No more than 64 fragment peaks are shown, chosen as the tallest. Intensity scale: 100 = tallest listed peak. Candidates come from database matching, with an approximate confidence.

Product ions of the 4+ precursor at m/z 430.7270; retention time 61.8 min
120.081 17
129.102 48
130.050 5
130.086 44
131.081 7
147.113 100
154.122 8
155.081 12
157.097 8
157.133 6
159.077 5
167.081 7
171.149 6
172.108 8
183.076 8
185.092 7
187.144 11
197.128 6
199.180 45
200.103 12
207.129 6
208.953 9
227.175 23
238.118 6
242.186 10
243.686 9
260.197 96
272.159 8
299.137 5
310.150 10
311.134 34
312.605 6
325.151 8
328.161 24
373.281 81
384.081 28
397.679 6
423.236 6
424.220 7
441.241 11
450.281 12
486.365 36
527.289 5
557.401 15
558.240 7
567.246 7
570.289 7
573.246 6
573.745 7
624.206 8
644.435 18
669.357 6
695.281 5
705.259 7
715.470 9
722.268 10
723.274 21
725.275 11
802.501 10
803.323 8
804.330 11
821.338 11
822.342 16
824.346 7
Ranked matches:
#1 QAQIEVVPSASALIIK + an iron(III) ion in place of three protons (+52.911 Da) (site open) (strong)
Organism: Homo sapiens; Measured neutral mass: 1718.879 Da
Ion assignments: 147.113 is y1; 260.197 is y2; 373.281 is y3; 187.144 is y3 2+; 486.365 is y4; 243.686 is y4 2+; 557.401 is y5; 644.435 is y6; 715.470 is y7; 802.501 is y8; 450.281 is y9 2+; 200.103 is b2; 328.161 is b3; 441.241 is b4; 722.268 is b6; 821.338 is b7; 129.102 is y1-H2O; 130.086 is y1-NH3; 242.186 is y2-H2O; 183.076 is b2-NH3; 310.150 is b3-H2O; 311.134 is b3-NH3; 423.236 is b4-H2O; 424.220 is b4-NH3; 803.323 is b7-H2O; 172.108 is a2; 131.081 is internal SA-CO; 157.097 is internal PS-CO; 159.077 is internal SA; 167.081 is internal PS-H2O; 185.092 is internal PS; 197.128 is internal VP; 199.180 is internal LI-CO; 227.175 is internal LI; 272.159 is internal SAL

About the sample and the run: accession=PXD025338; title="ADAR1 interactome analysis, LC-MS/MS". The sample was prepared from Homo sapiens. Transduced HEK-293T cells lysed in 1% NP-40; anti-FLAG or anti-MYC immunoprecipitation, urea wash and 8 M urea elution; LC-MS/MS on Q Exactive, searched as human isoforms database. Recorded for this sample: strain: HEK-293T; material: cells. The proteins underwent trypsin digestion. Instrument: Q Exactive; fragmentation: HCD.